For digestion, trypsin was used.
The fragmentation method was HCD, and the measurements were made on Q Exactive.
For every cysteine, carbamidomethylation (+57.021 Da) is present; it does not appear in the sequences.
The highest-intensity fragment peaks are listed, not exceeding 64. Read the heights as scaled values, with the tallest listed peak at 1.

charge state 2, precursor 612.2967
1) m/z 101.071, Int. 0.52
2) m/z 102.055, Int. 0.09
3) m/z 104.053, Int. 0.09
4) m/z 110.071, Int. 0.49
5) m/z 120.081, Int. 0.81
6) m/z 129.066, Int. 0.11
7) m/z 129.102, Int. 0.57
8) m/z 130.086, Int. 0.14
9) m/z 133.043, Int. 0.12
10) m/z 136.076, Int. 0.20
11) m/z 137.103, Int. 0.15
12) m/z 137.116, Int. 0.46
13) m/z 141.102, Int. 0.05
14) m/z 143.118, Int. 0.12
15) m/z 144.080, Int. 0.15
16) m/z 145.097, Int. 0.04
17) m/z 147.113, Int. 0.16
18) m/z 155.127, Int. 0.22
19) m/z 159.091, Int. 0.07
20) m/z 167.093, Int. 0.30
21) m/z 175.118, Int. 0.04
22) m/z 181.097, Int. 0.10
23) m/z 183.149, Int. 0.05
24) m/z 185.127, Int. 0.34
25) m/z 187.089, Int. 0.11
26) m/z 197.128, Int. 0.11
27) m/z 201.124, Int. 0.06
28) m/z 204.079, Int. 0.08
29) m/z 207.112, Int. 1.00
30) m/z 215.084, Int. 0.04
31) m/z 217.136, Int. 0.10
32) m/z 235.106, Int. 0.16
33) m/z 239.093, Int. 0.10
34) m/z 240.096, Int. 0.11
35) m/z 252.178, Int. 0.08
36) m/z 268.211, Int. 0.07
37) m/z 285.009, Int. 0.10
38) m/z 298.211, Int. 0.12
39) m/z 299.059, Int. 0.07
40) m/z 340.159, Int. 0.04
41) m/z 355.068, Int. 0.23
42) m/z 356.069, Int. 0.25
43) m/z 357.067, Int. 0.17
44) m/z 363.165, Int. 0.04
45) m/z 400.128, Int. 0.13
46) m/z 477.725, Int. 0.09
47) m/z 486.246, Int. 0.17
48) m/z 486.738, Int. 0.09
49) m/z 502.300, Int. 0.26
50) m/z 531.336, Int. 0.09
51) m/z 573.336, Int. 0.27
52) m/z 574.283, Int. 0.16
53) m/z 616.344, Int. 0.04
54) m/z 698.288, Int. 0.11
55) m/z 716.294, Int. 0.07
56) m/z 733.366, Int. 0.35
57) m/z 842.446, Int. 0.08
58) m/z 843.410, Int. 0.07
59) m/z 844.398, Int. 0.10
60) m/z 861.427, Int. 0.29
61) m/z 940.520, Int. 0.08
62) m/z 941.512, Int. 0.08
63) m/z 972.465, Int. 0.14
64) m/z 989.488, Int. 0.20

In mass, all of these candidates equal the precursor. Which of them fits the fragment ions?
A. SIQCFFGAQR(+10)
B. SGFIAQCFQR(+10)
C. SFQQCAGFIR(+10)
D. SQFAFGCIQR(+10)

The answer is SFQQCAGFIR(+10), option C.

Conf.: 99%
Assignments:
imm Q: 101.071
imm F: 120.081
imm C(cam): 133.043
y1: 185.127
a2: 207.112
b2: 235.106
y2: 298.211
b3: 363.165
y8-NH3²⁺: 486.738
y4: 502.300
y5: 573.336
y6: 733.366
y7-NH3: 844.398
y7: 861.427
y8-NH3: 972.465
y8: 989.488